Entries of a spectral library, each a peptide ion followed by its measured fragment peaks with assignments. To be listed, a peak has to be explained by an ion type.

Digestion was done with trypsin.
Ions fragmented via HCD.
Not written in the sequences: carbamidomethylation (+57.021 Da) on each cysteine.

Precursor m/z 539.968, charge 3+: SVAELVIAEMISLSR
158.093 2 y1-NH3
159.113 63 a2
173.092 6 int. AE-CO
173.128 5 int. IS-CO
175.119 13 y1
185.129 7 int. IA
185.165 9 int. LV-CO
187.108 23 b2
201.087 34 int. AE
201.123 5 int. IS
213.159 7 int. LV
215.139 3 int. EL-CO
243.134 5 int. EL
245.124 12 y2-NH3
258.145 6 b3
262.151 15 y2
300.155 4 int. VAE
314.171 34 int. AEL
324.189 4 int. ELV-H2O
342.203 2 int. ELV
358.211 3 y3-NH3
369.175 12 b4-H2O
375.235 15 y3
387.189 15 b4
413.238 15 int. VAEL
444.257 2 y4-H2O
445.250 2 int. MISL
462.267 100 y4
472.277 5 a5
482.260 21 b5-H2O
500.271 16 b5
557.344 5 y5-H2O
575.351 68 y5
581.330 17 b6-H2O
599.341 18 b6
688.381 2 y6-H2O
694.418 2 b7-H2O
706.391 47 y6
712.425 5 b7
765.450 2 b8-H2O
783.460 4 b8
817.425 5 y7-H2O
835.433 34 y7
888.464 5 y8-H2O
906.471 46 y8
1019.556 26 y9
1118.633 7 y10
Posterior probability: 99%